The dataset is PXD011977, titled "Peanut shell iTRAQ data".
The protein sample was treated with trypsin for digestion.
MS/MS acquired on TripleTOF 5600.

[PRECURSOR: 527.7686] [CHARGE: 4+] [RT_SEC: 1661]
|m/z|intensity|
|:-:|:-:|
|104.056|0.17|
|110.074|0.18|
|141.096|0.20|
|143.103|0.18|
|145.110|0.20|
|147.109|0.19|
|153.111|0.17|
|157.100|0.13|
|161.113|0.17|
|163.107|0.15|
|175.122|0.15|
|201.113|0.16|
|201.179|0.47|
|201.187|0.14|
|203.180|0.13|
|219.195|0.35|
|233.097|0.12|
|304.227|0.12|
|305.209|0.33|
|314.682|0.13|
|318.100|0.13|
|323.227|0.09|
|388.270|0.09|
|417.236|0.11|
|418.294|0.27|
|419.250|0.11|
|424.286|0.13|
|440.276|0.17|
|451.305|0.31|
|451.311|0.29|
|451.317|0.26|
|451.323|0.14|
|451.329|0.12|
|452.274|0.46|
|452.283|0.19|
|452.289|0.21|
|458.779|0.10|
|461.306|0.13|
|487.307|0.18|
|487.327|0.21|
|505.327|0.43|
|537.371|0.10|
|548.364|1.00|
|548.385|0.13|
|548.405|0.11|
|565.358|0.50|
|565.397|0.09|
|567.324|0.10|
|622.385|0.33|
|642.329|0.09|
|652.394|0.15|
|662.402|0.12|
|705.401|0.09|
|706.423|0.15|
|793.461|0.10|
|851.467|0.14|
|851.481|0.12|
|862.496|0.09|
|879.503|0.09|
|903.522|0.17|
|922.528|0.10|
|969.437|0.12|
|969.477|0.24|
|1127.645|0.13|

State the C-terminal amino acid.
K, lysine.

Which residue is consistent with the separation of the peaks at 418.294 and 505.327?
Gap: 87.033 | Match: serine (S) | Residue mass: 87.032

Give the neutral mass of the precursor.
Take the m/z, subtract 1.00728, multiply what remains by 4, and you get 2107.045 Da.

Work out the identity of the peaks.
451.317 (y1+), 565.358 (y2+), 418.294 (b1+), 505.327 (b2+), 652.394 (b3+), 969.477 (b6+), 862.496 (y5-NH3+), 305.209 (whole tag)

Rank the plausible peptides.
  [iTRAQ8plex]-LSFSDDMESNLNK[iTRAQ8plex]	confident
Probably mixed in: [iTRAQ8plex]-FIGTAGAASTMMNPK[iTRAQ8plex] (4+, m/z 527.03): 548.364 (y2+), 622.385 (b3+), 662.402 (y3+), 793.461 (y4+), 851.481 (b6+), 922.528 (b7+)